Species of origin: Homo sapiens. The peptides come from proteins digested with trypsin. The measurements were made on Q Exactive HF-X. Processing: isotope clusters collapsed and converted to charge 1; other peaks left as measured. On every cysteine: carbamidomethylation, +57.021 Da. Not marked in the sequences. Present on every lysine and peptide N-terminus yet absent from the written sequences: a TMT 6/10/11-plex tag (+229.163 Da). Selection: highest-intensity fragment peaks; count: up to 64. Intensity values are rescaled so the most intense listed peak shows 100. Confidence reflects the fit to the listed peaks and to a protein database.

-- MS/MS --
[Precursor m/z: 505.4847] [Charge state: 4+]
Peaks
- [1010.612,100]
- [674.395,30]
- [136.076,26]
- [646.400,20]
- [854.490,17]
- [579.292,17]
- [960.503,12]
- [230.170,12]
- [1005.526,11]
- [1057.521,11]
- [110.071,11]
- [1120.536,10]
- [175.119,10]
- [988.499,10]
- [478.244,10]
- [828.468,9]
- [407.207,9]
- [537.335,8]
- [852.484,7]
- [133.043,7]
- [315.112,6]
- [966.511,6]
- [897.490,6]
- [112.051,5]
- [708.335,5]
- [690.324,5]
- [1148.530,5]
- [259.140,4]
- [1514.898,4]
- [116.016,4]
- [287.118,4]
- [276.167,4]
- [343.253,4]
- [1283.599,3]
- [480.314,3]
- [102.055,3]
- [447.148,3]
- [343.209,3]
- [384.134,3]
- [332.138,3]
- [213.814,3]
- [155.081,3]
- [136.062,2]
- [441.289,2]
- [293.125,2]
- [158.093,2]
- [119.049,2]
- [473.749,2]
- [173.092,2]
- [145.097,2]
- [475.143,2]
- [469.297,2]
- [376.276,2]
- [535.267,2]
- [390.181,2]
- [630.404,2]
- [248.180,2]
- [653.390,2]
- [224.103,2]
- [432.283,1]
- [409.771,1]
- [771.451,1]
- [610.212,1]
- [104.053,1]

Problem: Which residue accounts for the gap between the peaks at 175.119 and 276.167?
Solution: The residue mass of threonine (T) is 101.048, which matches the gap of 101.048.

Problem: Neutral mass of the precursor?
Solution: 2017.910 Da; that is (m/z − 1.00728) times 4.

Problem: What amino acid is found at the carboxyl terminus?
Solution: Arginine, written R.

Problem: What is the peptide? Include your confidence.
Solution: LHGHPGCCYETAMTR
Confidence: 0.99
Runners-up: -

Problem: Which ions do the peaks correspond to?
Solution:
ion	m/z
y1	175.119
y2	276.167
y3	407.207
y4	478.244
y5	579.292
y6	708.335
b1	343.253
b2	480.314
b3	537.335
b4	674.395
b5	771.451
b6	828.468
b7	988.499
b8	1148.530
y1-NH3	158.093
y2-NH3	259.140
y3-NH3	390.181
y6-H2O	690.324
a4	646.400
a7	960.503
a8	1120.536
internal PGC	315.112
internal PGCC	475.143
immonium E	102.055
immonium M	104.053
immonium H	110.071
immonium C(cam)	133.043
immonium Y	136.076
whole tag	230.170

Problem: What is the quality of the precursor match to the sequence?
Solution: Error in ppm: -1.3 (calculated m/z 505.4854).

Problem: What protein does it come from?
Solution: Peroxisomal carnitine O-octanoyltransferase (CROT, Q9UKG9), residues 431 to 445.

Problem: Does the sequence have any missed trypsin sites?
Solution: None.

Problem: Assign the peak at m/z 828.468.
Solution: m/z 828.468 corresponds to b6, i.e. the first 6 residues (LHGHPG), charge 1+.